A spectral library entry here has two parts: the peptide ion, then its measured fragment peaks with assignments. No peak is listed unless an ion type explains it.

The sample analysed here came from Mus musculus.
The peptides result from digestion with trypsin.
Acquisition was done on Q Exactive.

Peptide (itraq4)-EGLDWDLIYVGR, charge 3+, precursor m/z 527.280
136.08; 550 = Y immonium
145.11; 218 = cleaved tag
158.09; 108 = y1-NH3
159.09; 261 = W immonium
175.12; 434 = y1
215.11; 106 = y2-NH3
232.14; 215 = y2
235.14; 161 = int. YV-CO
263.14; 141 = int. YV
274.15; 116 = b1
331.21; 320 = y3
444.26; 183 = b3
494.27; 972 = y4
559.28; 607 = b4
607.35; 538 = y5
720.44; 122 = y6
860.39; 999 = b6
973.47; 152 = b7
Reliability: 0.99

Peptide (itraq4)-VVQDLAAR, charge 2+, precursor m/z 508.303
145.11; 879 = cleaved tag
158.09; 222 = y1-NH3
175.12; 750 = y1
216.18; 197 = a1
229.13; 137 = y2-NH3
244.18; 284 = b1
246.16; 255 = y2
343.16; 117 = int. VQD
430.28; 769 = y4
454.28; 766 = b3-NH3
545.30; 238 = y5
586.33; 439 = b4
673.36; 368 = y6
699.42; 125 = b5
772.43; 999 = y7
Reliability: 0.99

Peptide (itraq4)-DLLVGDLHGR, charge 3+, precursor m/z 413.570
110.07; 587 = H immonium
145.11; 154 = cleaved tag
158.09; 102 = y1-NH3
175.12; 424 = y1
185.10; 640 = y3^2
195.09; 109 = int. HG
232.14; 634 = y2
251.15; 133 = int. LH
260.14; 593 = b1
345.23; 190 = a2
352.17; 145 = y3-NH3
369.20; 657 = y3
373.22; 999 = b2
458.31; 317 = a3
482.28; 422 = y4
486.30; 790 = b3
597.31; 104 = y5
654.33; 405 = y6
753.40; 101 = y7
757.42; 137 = b6
Reliability: 0.99

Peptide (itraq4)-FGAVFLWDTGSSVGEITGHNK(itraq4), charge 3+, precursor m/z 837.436
110.07; 305 = H immonium
120.08; 488 = F immonium
145.11; 346 = cleaved tag
159.09; 786 = W immonium
291.21; 823 = y1
302.11; 134 = int. WD
388.23; 136 = y2-NH3
392.24; 170 = a3
405.26; 553 = y2
420.24; 709 = b3
491.31; 191 = a4
519.30; 859 = b4
542.32; 196 = y3
599.34; 359 = y4
638.38; 183 = a5
666.37; 999 = b5
700.39; 405 = y5
779.46; 653 = b6
813.47; 191 = y6
999.53; 363 = y8
1080.57; 168 = b8
Reliability: 0.99